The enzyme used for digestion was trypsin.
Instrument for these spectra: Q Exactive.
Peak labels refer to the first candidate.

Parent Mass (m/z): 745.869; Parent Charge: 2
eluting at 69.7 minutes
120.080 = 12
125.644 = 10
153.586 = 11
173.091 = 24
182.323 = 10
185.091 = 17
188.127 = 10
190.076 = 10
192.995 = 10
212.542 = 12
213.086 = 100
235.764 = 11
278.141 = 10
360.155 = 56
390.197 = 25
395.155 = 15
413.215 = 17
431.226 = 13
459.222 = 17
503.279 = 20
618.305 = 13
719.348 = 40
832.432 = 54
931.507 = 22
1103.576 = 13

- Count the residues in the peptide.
  The peptide has 13 residues.

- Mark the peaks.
  390.197 [y3], 503.279 [y4], 618.305 [y5], 719.348 [y6], 832.432 [y7], 931.507 [y8], 395.155 [b4-18], 173.091 [a2], 185.091 [PD-28 internal], 213.086 [PD internal], 360.155 [PDF internal], 459.222 [PDFV internal], 120.080 [Imm-F]

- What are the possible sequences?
  EAPDFVLTDLNEK, firm, 99%

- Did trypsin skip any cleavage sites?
  The peptide contains none.